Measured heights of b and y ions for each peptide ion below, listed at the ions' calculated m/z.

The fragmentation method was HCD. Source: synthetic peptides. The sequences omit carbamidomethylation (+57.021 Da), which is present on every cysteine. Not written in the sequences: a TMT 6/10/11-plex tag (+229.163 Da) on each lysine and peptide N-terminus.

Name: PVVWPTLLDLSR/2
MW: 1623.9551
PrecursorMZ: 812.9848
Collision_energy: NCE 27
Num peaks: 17
175.119 18 y1
262.151 4 y2
327.223 3 b1
375.235 100 y3
426.291 51 b2
490.262 6 y4
525.360 87 b3
711.439 62 b4
817.478 3 y7
909.540 4 b6
914.531 53 y8
1022.624 5 b7
1100.610 39 y9
1135.708 5 b8
1199.678 17 y10
1250.735 30 b9
1298.747 3 y11

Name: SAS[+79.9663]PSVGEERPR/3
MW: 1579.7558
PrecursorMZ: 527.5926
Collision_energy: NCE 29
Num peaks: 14
175.119 3 y1
214.640 6 y3++
272.172 3 y2
279.161 10 y4++
372.193 9 y6++
388.239 1 b2
421.728 5 y7++
465.244 1 y8++
513.770 100 y9++
555.238 3 b3
557.315 1 y4
655.303 2 b10++
743.379 3 y6
1024.455 2 b8

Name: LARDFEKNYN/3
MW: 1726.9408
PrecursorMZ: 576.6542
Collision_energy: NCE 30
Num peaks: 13
133.061 20 y1
285.700 27 b3++
296.124 18 y2
343.213 100 b4++
343.254 13 b1
410.167 8 y3
414.291 13 b2
416.748 9 b5++
481.269 32 b6++
693.354 10 y9++
716.919 10 b8++
767.425 23 y4
1043.536 19 y6

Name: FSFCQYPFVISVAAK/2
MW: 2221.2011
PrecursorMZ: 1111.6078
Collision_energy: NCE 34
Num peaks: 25
376.276 78 y1
377.239 48 b1
447.313 64 y2
464.271 41 b2
518.350 81 y3
611.339 32 b3
617.418 25 y4
704.450 74 y5
771.370 37 b4
817.534 43 y6
899.428 88 b5
916.603 15 y7
1062.492 100 b6
1160.724 87 y9
1306.613 12 b8
1323.787 13 y10
1405.681 12 b9
1451.846 4 y11
1518.765 8 b10
1605.797 3 b11
1611.877 2 y12
1704.866 2 b12
1775.903 2 b13
1845.977 1 y14
1846.940 2 b14

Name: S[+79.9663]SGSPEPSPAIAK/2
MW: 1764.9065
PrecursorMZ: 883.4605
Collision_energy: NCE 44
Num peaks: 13
376.276 87 y1
397.169 16 b1
447.313 100 y2
484.201 2 b2
541.222 4 b3
560.397 36 y3
628.254 4 b4
631.434 10 y4
728.487 49 y5
815.519 9 y6
854.349 5 b6
912.572 23 y7
1138.667 4 y9

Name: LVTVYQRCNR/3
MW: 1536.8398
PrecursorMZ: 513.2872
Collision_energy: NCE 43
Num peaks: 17
175.119 49 y1
289.162 10 y2
303.150 2 y4++
343.254 63 b1
367.180 3 y5++
442.323 75 b2
448.711 3 y6++
449.193 25 y3
498.246 4 y7++
543.370 100 b3
545.335 2 b7++
548.769 10 y8++
598.304 18 y9++
642.439 31 b4
682.371 8 b9++
896.416 3 y6
933.561 2 b6

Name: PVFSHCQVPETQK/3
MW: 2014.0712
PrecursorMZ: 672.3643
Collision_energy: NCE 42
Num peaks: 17
327.223 2 b1
376.276 41 y1
399.229 38 b5++
416.242 4 y5++
426.291 33 b2
479.244 28 b6++
504.334 20 y2
543.274 14 b7++
573.360 52 b3
605.382 39 y3
660.392 100 b4
734.425 15 y4
797.451 26 b5
831.477 67 y5
930.546 5 y6
957.481 4 b6
1085.540 3 b7

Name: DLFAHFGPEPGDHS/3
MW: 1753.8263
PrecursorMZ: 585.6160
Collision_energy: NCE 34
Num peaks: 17
243.109 17 y2
345.197 14 b1
369.656 3 y7++
407.226 46 b5++
458.281 12 b2
480.761 11 b6++
509.271 15 b7++
512.210 51 y5
605.350 32 b3
622.319 17 b9++
676.387 100 b4
738.305 4 y7
756.870 20 b12++
795.327 16 y8
813.446 12 b5
942.395 8 y9
1017.536 5 b7